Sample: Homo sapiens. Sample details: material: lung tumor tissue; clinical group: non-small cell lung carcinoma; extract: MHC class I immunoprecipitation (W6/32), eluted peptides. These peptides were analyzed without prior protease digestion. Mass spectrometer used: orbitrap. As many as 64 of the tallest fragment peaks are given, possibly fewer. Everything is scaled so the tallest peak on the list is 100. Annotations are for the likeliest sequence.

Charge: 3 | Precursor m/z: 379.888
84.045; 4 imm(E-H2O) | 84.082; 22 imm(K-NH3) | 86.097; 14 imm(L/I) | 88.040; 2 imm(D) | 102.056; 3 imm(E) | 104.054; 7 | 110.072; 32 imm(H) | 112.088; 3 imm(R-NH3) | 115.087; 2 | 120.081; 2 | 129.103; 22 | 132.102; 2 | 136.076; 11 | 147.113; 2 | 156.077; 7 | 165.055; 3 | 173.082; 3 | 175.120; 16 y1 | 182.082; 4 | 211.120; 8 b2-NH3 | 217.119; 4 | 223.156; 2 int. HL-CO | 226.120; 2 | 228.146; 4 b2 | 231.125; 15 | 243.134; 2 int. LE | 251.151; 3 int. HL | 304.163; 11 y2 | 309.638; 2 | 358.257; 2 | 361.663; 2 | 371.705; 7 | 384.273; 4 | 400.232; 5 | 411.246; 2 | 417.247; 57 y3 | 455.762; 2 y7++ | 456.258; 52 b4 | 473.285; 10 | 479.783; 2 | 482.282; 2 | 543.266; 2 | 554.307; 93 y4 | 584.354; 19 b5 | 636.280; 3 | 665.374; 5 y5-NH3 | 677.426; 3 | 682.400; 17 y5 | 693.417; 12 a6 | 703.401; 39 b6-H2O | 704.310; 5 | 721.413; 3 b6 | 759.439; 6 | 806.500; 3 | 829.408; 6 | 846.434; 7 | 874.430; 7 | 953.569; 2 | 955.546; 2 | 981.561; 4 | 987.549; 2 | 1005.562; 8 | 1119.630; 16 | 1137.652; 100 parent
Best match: ARLDKHLER
Probability correct: 0.99
Modified residues: none
Formula: C48H84N18O14
Calculated mass: 1136.6414 Da
Matched intensity: 72%
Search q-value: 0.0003
Species: Homo sapiens
Observed mass: 1136.642 Da
Order taken from the database: A1-R2, L3-D4